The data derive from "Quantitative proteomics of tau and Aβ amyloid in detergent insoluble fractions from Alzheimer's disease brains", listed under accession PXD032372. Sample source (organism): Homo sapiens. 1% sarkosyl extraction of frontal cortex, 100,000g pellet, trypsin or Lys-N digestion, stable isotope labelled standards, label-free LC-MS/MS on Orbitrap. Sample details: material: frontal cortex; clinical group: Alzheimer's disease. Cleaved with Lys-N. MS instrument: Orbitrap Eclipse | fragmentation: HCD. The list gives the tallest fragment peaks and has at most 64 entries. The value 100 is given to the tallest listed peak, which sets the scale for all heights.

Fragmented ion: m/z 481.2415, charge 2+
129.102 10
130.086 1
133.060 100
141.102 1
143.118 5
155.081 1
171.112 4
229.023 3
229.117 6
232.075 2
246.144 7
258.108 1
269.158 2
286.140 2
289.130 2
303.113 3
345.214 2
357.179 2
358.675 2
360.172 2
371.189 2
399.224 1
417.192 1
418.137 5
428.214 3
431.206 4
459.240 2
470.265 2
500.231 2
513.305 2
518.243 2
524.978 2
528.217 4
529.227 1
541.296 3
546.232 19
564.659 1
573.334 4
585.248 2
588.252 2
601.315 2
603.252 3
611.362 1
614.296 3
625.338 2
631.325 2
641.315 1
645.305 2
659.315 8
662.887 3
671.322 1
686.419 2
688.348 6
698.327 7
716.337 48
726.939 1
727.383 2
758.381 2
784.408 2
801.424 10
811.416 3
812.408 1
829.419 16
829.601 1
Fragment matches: y1 (133.060); y2 (246.144); b2 (289.130); b3 (360.172); b4 (431.206); b5 (546.232); b6 (659.315); b7 (716.337); b7^2+ (358.675); b8 (829.419); y2-NH3 (229.117); y3-NH3 (286.140); y4-NH3 (399.224); b5-H2O (528.217); b7-H2O (698.327); b8-H2O (811.416); a6 (631.325); a8 (801.424); int(LG-CO) (143.118); int(LG) (171.112); int(C(cam)A) (232.075); int(AAD) (258.108); int(C(cam)AA) (303.113); int(AADL) (371.189); int(C(cam)AAD) (418.137)
Peptide matches:
1. KC(cam)AADLGLN (0.99)
Mods: carbamidomethylation on C2 | Formula: C39H68N12O14S | Calculated monoisotopic mass: 960.4699 Da | Precursor mass error: -1.5 ppm | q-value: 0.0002 | Organism: Homo sapiens | Measured neutral mass: 960.468 Da